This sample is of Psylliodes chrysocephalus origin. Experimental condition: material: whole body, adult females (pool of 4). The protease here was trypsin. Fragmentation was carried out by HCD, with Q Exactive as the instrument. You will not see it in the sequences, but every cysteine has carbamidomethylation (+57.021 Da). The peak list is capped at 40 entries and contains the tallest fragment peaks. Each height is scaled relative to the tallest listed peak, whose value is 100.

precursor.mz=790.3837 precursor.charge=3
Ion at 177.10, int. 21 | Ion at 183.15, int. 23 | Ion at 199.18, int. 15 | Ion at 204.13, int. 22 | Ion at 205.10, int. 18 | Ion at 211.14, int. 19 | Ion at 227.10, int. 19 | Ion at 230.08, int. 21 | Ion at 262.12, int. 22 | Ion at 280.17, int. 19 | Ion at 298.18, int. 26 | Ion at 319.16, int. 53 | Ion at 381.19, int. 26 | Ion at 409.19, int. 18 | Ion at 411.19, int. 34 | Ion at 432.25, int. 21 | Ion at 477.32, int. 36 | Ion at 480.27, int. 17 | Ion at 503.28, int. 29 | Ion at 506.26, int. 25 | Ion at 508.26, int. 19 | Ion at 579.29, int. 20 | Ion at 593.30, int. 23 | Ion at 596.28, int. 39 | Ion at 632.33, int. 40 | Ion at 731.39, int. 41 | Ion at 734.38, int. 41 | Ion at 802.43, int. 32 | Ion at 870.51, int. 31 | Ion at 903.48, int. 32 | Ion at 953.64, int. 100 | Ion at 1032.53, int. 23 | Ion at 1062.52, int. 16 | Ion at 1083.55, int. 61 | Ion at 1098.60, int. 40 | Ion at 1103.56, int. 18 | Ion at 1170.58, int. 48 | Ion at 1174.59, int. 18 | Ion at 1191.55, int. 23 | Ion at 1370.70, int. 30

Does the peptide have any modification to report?
Yes, deamidation on N21.

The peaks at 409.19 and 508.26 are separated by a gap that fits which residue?
That is a gap of 99.07, so it matches valine (V) (residue mass 99.07).

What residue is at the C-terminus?
Lysine (K).

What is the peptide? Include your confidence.
GFGFVAFENPEAAETAVEALN[Deamidated]GK, 0.99

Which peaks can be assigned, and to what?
[(204.13, "y2"), (319.16, "y3"), (432.25, "y4"), (503.28, "y5"), (632.33, "y6"), (731.39, "y7"), (802.43, "y8"), (903.48, "y9"), (1032.53, "y10"), (1103.56, "y11"), (205.10, "b2"), (262.12, "b3"), (409.19, "b4"), (508.26, "b5"), (579.29, "b6"), (177.10, "a2"), (381.19, "a4")]

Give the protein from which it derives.
Polyadenylate-binding protein (PSYICH_LOCUS4465, A0A9P0CNQ4), residues 233 to 255.

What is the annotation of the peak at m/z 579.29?
m/z 579.29, ion b6, the first 6 residues (GFGFVA), charge 1+.